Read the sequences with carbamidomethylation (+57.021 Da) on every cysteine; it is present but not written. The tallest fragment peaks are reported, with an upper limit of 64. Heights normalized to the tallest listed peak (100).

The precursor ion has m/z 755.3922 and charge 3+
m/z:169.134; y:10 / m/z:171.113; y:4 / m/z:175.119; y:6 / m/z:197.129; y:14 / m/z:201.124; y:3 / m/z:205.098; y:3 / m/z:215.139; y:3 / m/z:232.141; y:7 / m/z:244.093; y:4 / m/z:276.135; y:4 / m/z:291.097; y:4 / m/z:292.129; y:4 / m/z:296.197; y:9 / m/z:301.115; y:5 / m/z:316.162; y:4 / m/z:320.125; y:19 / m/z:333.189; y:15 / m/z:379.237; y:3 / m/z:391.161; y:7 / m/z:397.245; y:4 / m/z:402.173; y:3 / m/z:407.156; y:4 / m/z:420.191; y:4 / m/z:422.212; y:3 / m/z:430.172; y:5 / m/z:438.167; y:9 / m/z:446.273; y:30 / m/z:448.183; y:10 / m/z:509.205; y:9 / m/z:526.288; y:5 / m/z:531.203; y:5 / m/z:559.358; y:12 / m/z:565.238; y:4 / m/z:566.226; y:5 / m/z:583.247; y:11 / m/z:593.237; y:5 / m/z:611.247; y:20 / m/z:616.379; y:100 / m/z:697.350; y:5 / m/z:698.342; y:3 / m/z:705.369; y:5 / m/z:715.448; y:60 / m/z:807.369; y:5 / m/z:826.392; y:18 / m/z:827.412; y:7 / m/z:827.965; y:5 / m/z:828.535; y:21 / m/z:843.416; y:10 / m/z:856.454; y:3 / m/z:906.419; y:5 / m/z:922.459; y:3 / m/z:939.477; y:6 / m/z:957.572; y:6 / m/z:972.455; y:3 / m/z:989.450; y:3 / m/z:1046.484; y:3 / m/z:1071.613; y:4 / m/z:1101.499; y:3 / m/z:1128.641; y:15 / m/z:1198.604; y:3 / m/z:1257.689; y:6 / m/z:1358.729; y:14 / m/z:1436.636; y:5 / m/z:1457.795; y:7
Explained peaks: 175.119 y(1) | 232.141 y(2) | 333.189 y(3) | 446.273 y(4) | 559.358 y(5) | 616.379 y(6) | 715.448 y(7) | 828.535 y(8) | 957.572 y(9) | 1071.613 y(10) | 1128.641 y(11) | 1257.689 y(12) | 1358.729 y(13) | 1457.795 y(14) | 320.125 b(3) | 391.161 b(4) | 448.183 b(5) | 611.247 b(6) | 807.369 b(8) | 1436.636 b(14) | 316.162 y(3)-NH3 | 430.172 b(5)-H2O | 593.237 b(6)-H2O | 292.129 a(3) | 420.191 a(5) | 583.247 a(6) | 169.134 internal PV-CO | 171.113 internal GI | 197.129 internal PV | 201.124 internal VT | 205.098 internal GF | 215.139 internal IT | 244.093 internal NE | 276.135 internal GFA | 296.197 internal PVV | 301.115 internal EGN | 397.245 internal PVVT | 526.288 internal PVVTE
Rank 1: N[Deamidated]GFAGYPVVTEGNELVGIITGR (98%)
PTMs: deamidation on N1
Molecular formula: C101H158N26O33
Intensity explained: 78%
Bond coverage: 18 of 21
From protein: Inosine-5'-monophosphate dehydrogenase (guaB, A0A6L9JFE6)
Position in protein: 116-137
Protein's organism: Photorhabdus laumondii
Observed mass: 2263.155 Da

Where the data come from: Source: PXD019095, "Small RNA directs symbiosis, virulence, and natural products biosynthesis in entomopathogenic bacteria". The sample is from Photorhabdus laumondii. Enzyme: trypsin. The instrument in this experiment was Q Exactive.